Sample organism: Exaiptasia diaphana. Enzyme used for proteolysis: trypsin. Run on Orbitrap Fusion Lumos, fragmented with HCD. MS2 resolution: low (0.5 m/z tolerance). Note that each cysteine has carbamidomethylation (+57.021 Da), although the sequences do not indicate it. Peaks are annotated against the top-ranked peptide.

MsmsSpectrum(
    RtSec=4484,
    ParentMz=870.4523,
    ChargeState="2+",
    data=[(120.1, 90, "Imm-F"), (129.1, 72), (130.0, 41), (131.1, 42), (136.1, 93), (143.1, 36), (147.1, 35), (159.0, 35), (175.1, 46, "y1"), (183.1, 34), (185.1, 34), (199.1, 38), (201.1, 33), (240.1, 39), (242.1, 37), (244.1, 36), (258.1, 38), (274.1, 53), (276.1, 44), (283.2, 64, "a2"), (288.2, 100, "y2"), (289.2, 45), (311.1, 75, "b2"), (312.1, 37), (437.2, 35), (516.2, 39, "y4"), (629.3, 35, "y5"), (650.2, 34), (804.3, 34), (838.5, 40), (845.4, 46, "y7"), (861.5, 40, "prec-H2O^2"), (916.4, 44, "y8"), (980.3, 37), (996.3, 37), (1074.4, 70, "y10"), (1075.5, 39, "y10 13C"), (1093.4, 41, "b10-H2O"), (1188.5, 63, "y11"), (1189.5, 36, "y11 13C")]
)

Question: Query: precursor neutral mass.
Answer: Neutral mass: 1738.890 Da; formula: (m/z − 1.00728) × 2.

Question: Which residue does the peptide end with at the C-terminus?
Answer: Residue: arginine (R).

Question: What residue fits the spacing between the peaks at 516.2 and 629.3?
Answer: A gap of 113.1 fits leucine or isoleucine (L/I), residue mass 113.1.

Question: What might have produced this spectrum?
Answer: YFIQNGTASEIIDLR (prob. 99%)

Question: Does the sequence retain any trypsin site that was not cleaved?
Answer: Zero missed sites.

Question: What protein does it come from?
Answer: Uncharacterized protein (A0A913XMP7), residues 284 to 298; the same sequence is also encoded elsewhere (other genes: 3).